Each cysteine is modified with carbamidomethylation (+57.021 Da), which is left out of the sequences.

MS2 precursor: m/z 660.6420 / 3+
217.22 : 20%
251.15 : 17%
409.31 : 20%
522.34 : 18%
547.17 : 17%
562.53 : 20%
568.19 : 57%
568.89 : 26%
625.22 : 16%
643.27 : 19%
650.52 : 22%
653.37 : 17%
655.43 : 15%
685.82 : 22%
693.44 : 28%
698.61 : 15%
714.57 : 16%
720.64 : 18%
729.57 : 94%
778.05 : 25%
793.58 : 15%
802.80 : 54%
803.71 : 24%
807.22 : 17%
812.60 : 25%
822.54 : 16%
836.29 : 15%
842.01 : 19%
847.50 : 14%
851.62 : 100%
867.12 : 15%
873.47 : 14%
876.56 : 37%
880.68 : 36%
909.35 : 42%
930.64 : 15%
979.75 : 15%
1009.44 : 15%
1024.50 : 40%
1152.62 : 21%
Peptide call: YDPFSAFKDSEGNIYAR (0.99)
Calculated mass: 1978.9061 Da; Precursor mass error: -1.0 ppm; Backbone bonds with an ion: 11 of 16; Measured neutral mass: 1978.904 Da; Order not fixed by the main ion series: Y1-D2, D9-S10, G12-N13, Y15-R17
Annotation: a2 = 251.15; y3 = 409.31; y4 = 522.34; y15+++ = 568.19; y11++ = 650.52; a6 = 653.37; y12++ = 685.82; y6 = 693.44; y13++ = 729.57; y14++ = 802.80; y7 = 822.54; y15++ = 851.62; y16++ or y8 = 909.35; y9 = 1024.50; y10 = 1152.62

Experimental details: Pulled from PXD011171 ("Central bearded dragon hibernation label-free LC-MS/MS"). Sample origin: Pogona vitticeps. Digestion was done with trypsin. Data acquired on Orbitrap Fusion Lumos. Fragment masses are of low resolution, good to about 0.5 m/z.